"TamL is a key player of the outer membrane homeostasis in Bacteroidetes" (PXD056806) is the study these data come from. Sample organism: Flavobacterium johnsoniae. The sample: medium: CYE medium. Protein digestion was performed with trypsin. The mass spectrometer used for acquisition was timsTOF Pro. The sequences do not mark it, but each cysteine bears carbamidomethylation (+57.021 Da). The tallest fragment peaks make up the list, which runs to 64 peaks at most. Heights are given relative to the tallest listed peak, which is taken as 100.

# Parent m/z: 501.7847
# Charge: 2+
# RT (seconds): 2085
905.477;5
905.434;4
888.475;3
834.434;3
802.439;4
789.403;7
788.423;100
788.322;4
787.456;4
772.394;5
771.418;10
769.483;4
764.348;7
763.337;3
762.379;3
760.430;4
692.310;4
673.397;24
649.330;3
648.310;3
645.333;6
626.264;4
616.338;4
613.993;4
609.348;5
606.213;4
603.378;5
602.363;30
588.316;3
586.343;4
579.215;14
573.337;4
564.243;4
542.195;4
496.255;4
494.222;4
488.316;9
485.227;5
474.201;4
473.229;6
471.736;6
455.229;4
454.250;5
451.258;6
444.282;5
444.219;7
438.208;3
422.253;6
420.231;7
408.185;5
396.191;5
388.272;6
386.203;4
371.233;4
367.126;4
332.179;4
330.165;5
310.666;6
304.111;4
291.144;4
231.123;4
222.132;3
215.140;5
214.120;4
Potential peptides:
1. TLDANTVIR [confident]
Modified residues: none; Theoretical neutral mass: 1001.5506 Da; Mass error: +4.3 ppm; Matched intensity: 41%; Bond coverage: 5 of 8; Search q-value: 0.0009; Precursor neutral mass: 1001.555 Da
Peaks accounted for:
- 488.316: y4+
- 602.363: y5+
- 673.397: y6+
- 788.423: y7+
- 451.258: y8++
- 215.140: b2+
- 330.165: b3+
- 386.203: y7-NH3++